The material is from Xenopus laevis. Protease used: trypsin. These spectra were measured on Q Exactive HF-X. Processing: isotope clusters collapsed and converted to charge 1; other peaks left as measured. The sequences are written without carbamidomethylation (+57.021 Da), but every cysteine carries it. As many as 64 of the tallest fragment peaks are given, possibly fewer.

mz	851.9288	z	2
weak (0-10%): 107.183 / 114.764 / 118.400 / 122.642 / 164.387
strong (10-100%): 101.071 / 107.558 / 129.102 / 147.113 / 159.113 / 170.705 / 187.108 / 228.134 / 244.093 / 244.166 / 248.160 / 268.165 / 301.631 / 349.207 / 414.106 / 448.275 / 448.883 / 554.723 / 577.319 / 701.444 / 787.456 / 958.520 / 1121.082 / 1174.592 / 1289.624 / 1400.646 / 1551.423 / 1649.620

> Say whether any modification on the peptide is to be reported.
No modification to report.

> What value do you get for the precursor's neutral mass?
1701.843 Da, the result of (m/z minus 1.00728) times 2.

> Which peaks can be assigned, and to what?
mz,ion
147.113,y1
248.160,y2
349.207,y3
448.275,y4
577.319,y5
787.456,y7
958.520,y9
1174.592,y11
1289.624,y12
187.108,b2
129.102,y1-H2O
1400.646,y13-NH3
268.165,b3-H2O
159.113,a2
228.134,int(VQ)
244.093,int(QD)
101.071,Q immonium

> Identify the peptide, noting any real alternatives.
VSVQDSEGNPIEVTTK - 0.99

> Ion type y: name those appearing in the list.
y1, y2, y3, y4, y5, y7, y9, y11 and y12.

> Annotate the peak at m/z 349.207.
Ion y3 is the peak at m/z 349.207: the last 3 residues (TTK), charge 1+.